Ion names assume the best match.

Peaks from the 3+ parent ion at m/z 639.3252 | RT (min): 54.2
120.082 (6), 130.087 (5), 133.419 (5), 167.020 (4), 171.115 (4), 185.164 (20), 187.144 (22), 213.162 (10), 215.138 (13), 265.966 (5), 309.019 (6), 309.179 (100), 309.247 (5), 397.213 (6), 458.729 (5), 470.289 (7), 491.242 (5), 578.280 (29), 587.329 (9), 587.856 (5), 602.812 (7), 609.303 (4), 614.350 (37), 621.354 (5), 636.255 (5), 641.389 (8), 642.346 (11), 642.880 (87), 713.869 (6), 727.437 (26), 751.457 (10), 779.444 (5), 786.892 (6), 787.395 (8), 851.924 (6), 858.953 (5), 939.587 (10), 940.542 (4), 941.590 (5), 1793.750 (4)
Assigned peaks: y3 +YSK 397.21 | y13^2+ 786.89 | b2 +TL 215.14 | b4 +EF 491.24 | y1-17 130.09 | a2 187.14 | imm. F 120.08 | y13^2+ isotope 787.40
Candidate: TLEFPIHHSNVMLYSK
ID confidence: 0.90
Runners-up: none found
Elemental formula: C88H134N22O24S
Mass error: -6.5 ppm
Cleavages seen: 4 of 15
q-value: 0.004
Measured neutral mass: 1914.954 Da
Residues whose order the peaks leave open: T1-L2, P5-L13, Y14-K16

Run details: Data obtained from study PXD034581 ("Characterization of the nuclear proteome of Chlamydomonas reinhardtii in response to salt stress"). The sample comes from Chlamydomonas reinhardtii. Recorded for this sample: strain: CC-503 cw92 mt+; material: cells; extract: nuclear proteins; medium: TAP medium; time: 24 h. Enzyme: trypsin. Acquisition was done on maXis.